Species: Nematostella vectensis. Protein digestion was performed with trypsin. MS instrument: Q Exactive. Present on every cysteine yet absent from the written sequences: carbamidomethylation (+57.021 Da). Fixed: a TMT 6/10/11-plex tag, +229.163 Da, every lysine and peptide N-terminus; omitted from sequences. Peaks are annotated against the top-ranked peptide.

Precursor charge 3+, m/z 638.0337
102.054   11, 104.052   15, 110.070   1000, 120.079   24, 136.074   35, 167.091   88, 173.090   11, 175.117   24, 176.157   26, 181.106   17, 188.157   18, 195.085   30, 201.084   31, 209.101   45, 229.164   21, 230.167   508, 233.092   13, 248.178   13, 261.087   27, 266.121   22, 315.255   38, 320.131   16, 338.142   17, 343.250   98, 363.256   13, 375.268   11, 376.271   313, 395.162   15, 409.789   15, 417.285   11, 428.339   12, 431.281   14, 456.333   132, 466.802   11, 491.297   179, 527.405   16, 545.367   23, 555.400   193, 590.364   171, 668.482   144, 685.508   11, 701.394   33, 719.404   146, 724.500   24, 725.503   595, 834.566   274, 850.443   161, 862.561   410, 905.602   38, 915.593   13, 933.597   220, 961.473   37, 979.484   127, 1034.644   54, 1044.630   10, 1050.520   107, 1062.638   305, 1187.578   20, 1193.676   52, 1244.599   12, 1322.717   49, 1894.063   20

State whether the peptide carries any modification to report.
None to report.

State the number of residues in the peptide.
Its length is 13 residues.

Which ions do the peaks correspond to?
imm(E) (102.054) | imm(M) (104.052) | imm(H) (110.070) | int. GH-CO (167.091) | int. AE-CO (173.090) | int. HA-CO (181.106) | int. GH (195.085) | int. AE (201.084) | int. HA (209.101) | intact tag (230.167) | int. EM-CO (233.092) | int. EM (261.087) | int. GHA (266.121) | a1+ (315.255) | int. HAE-H2O (320.131) | int. HAE (338.142) | b1+ (343.250) | y1+ (376.271) | int. GHAE (395.162) | a2+ (428.339) | b2+ (456.333) | y2+ (491.297) | a3+ (527.405) | b3+ (555.400) | y3+ (590.364) | b4+ (668.482) | y4-H2O+ (701.394) | y4+ (719.404) | b5+ (725.503) | a6+ (834.566) | y5+ (850.443) | b6+ (862.561) | a7+ (905.602) | b7-H2O+ (915.593) | b7+ (933.597) | y6-H2O+ (961.473) | y6+ (979.484) | a8+ (1034.644) | b8-H2O+ (1044.630) | y7+ (1050.520) | b8+ (1062.638) | y8+ (1187.578) | b9+ (1193.676) | y9+ (1244.599) | b10+ (1322.717)

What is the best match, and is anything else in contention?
{"IIVLGHAEMEVDK": "firm, 99%"}

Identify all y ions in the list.
y1, y2, y3, y4, y5, y6, y7, y8 and y9.